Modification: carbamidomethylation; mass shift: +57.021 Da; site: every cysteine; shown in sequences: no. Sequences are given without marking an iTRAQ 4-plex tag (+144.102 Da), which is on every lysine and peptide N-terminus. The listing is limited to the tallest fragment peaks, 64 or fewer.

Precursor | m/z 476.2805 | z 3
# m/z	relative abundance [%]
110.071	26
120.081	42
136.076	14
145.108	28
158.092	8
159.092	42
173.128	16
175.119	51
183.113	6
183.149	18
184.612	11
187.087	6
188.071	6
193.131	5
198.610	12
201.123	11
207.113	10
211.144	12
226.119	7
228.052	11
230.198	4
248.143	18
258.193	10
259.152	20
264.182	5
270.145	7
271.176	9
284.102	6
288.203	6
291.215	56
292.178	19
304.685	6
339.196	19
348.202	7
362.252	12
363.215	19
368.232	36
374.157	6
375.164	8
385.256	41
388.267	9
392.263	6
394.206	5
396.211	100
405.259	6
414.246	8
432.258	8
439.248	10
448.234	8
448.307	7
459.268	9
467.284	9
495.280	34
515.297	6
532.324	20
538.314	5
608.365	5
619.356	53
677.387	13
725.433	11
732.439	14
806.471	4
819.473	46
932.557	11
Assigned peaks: 110.071: H immonium | 120.081: F immonium | 145.108: intact tag | 158.092: y1-17 | 173.128: internal LS-28 | 175.119: y1 | 183.113: internal LS-18 | 183.149: internal PI-28 | 193.131: y3^2 | 198.610: b2^2 | 201.123: internal LS | 211.144: internal PI | 248.143: b3^2 | 259.152: b1 | 271.176: y2-17 | 288.203: y2 | 304.685: b4^2 | 339.196: b5-18^2 | 348.202: b5^2 | 368.232: y3-17 | 385.256: y3 | 396.211: b2 | 467.284: a3 | 495.280: b3 | 515.297: y4-17 | 532.324: y4 | 608.365: b4 | 619.356: y5 | 677.387: b5-18 | 732.439: y6 | 819.473: y7 | 932.557: y8
Interpretation: NHVLSLSFPIR
P(correct): 99%
Calculated monoisotopic mass: 1425.8214 Da | Precursor error: -1.2 ppm | Backbone bonds with an ion: 10 of 10 | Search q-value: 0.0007 | Source protein: Glutamate dehydrogenase 1, mitochondrial (Glud1, P26443) | Location: 113-123 | Neutral mass: 1425.820 Da | Peptide ends: one end was not made by the enzyme | Stretches of unproven order: none

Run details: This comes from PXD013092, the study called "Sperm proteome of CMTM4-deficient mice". Source species: Mus musculus. Conditions of this sample: material: sperm; itraq mix: Cmtm4 knockout and wild type. Protein digestion was performed with trypsin. Acquisition instrument: Q Exactive.